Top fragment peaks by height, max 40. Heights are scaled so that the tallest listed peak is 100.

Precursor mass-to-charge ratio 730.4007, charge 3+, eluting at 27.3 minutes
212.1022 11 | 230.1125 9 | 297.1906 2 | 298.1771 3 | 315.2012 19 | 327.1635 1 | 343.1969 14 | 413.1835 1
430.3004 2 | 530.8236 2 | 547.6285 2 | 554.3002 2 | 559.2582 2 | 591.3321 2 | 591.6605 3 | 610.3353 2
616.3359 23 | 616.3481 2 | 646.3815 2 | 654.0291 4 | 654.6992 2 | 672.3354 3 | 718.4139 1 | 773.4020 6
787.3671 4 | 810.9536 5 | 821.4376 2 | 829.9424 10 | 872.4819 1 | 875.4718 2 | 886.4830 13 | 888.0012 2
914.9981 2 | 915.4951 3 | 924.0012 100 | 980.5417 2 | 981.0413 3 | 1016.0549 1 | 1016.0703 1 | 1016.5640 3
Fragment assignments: 430.3004 is y4 | 646.3815 is y6 | 530.8236 is y10(2+) | 718.4139 is y13(2+) | 810.9536 is y15(2+) | 875.4718 is y16(2+) | 924.0012 is y17(2+) | 980.5417 is y18(2+) | 654.0291 is y18(3+) | 1016.0549 is y19(2+) | 230.1125 is b3 | 343.1969 is b4 | 914.9981 is y17-H2O(2+) | 915.4951 is y17-NH3(2+) | 212.1022 is b3-H2O | 315.2012 is a4 | 672.3354 is PEGQFI internal | 981.0413 is y18(2+)+i | 1016.5640 is y19(2+)+i
Candidates, best first:
- ASAIPEGQFIDSKKASEKLLG - 0.90
Modifications: none | Calculated mass: 2188.1739 Da | Explained intensity: 68% | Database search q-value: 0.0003 | Measured neutral mass: 2188.180 Da | Stretches of unproven order: A1-S2, G7-Q8, F9-D11, S12-A15, S16-E17, K18-G21

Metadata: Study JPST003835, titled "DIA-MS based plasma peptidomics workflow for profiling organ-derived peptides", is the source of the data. The sample was sourced from Mus musculus. Experimental condition: material: muscle; extract: endogenous peptide extract. Digestion: none; peptides measured without protease treatment. Which instrument? timsTOF HT.